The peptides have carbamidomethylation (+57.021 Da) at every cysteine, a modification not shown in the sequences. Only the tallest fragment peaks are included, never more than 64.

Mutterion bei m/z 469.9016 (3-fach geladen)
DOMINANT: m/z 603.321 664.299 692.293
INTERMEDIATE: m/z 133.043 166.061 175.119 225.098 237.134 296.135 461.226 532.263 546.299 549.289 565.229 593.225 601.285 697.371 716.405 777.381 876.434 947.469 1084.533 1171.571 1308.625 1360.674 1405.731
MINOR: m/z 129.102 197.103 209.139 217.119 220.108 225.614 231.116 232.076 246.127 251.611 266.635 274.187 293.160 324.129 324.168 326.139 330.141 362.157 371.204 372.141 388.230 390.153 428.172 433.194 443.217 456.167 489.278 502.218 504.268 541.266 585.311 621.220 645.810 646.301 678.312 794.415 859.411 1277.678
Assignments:
175.12	y1 +R
274.19	y2 +V
388.23	y3 +N
489.28	y4 +T
546.30	y5 +G
603.32	y6 +G
716.41	y7 +I
876.43	y8 +C
947.47	y9 +A
1084.53	y10 +H
1171.57	y11 +S
1308.63	y12 +H
237.13	b2 +VH
324.17	b3 +S
461.23	b4 +H
231.12	b4²⁺
532.26	b5 +A
266.64	b5²⁺
692.29	b6 +C
371.20	y3-NH3
585.31	y6-H2O
293.16	y6-H2O²⁺
859.41	y8-NH3
645.81	y12-H2O²⁺
646.30	y12-NH3²⁺
443.22	b4-H2O
209.14	a2
504.27	a5
664.30	a6
197.10	int HS-CO
225.10	int HS
232.08	int AC
296.14	int SHA
330.14	int GGTN
362.16	int HSH
433.19	int HSHA
456.17	int SHAC
133.04	C(cam) immonium
Top hit: VHSHACIGGTNVR, 99%
Calculated monoisotopic mass: 1406.6837 Da
Error: -0.5 ppm
Explained intensity: 74%
Precursor neutral mass: 1406.683 Da
Order not fixed by the main ion series: none

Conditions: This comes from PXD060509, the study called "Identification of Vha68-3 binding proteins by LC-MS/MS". Organism: Drosophila melanogaster. Conditions of this sample: strain: S2 cell line; material: cells; extract: anti-HA immunoprecipitate, in-gel digest. Enzyme used for proteolysis: trypsin. Acquisition was done on Orbitrap Fusion Lumos. Multiply charged fragments may be listed at their singly charged m/z, since the data were charge-deconvoluted.